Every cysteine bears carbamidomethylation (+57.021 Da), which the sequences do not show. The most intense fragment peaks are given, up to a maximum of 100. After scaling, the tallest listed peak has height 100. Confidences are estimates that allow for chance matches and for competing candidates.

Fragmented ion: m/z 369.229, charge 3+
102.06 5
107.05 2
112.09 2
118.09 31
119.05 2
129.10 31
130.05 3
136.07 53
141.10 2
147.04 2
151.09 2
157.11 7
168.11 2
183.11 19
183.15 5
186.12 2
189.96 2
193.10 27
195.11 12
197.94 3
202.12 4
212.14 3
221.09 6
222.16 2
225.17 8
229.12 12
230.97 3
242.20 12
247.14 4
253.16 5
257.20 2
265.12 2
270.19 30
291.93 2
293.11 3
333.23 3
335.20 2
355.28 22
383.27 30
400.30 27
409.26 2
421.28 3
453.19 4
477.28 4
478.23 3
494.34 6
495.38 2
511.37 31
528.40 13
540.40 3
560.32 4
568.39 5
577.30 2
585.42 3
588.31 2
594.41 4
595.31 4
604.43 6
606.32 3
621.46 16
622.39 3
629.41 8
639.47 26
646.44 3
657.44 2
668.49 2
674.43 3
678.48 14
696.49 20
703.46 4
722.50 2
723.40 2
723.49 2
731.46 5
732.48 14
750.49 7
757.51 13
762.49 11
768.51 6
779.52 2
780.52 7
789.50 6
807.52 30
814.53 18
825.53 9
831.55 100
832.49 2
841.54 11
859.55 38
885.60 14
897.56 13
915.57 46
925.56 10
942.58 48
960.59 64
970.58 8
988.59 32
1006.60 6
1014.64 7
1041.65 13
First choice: RLLKKGYEV - 99%
Chemical formula: C51H88N14O13
Bond coverage: 7 of 8
Protein: Endoplasmin (HSP90B1, P14625)
Position in protein: 557-565
Measured neutral mass: 1104.665 Da
Residues whose order the peaks leave open: R1-L2
Fragment annotation:
immonium E: 102.06
immonium R-NH3: 112.09
y1: 118.09
immonium Y: 136.07
y2-H2O: 229.12
a2: 242.20
b2-NH3: 253.16
b2: 270.19
a3: 355.28
b3: 383.27
internal-KKGY: 477.28
internal-KGYE: 478.23
b4-NH3: 494.34
b4: 511.37
y5-H2O: 577.30
y5: 595.31
b5-H2O: 621.46
b5: 639.47
a6: 668.49
b6-H2O: 678.48
b6: 696.49
y6: 723.40
a7: 831.55
b7-H2O: 841.54
b7: 859.55
a8: 960.59
b8-H2O: 970.58
b8: 988.59

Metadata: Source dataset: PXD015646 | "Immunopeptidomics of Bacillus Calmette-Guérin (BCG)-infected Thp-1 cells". The sample: organism: Homo sapiens infected with Mycobacterium bovis BCG; strain: THP-1; material: macrophage-like cells (PMA-differentiated); treatment: infection with BCG-GFP; extract: HLA class I-bound peptides (W6/32 immunoprecipitation); fraction: pooled even HPLC fractions. Prep note: protease digestion skipped. Which instrument? Orbitrap Fusion Lumos.